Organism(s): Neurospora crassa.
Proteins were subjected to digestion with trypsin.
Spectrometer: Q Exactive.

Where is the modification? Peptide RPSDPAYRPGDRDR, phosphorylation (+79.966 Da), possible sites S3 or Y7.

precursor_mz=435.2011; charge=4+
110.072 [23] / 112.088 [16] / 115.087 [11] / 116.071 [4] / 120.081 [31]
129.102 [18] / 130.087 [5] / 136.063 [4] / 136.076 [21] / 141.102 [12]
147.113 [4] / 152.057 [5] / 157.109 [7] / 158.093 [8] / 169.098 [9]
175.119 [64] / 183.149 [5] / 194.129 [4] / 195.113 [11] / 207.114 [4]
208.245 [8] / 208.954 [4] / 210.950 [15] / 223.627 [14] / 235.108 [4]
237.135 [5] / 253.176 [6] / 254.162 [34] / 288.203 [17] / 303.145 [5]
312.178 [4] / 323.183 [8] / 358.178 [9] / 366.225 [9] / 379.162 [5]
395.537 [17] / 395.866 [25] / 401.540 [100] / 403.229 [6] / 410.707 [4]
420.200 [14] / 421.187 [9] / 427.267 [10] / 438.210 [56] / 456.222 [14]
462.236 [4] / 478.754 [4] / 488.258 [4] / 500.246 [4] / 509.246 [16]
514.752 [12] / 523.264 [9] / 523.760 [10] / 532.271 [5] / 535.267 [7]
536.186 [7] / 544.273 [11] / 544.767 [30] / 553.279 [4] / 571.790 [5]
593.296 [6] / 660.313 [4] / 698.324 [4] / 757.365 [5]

The location is S3: RPS[Phospho]DPAYRPGDRDR. Putting the modification on S3 matches y(10)+++ at 401.540 and b(4) at 536.186; putting it on Y7 does not.

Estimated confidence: firm, 98%
Peak labels: imm(R-NH3) 112.088 | imm(Y) 136.076 | internal PA-CO 141.102 | y(1)-H2O 157.109 | y(1)-NH3 158.093 | internal PA 169.098 | y(1) 175.119 | internal AY-CO 207.114 | y(3)++ 223.627 | internal AY 235.108 | b(2)-NH3 237.135 | b(2) 254.162 | b(3)-H3PO4 323.183 | y(6)++ 358.178 | y(10)+++ 401.540 | prec-H3PO4++++ 410.707 | b(4)-H3PO4 438.210 | y(8)-NH3++ 509.246 | b(5)-H3PO4 535.267 | b(4) 536.186 | y(9)-H2O++ 544.273 | y(9)-NH3++ 544.767 | y(9)++ 553.279 | y(10)-NH3++ 593.296 | y(6)-NH3 698.324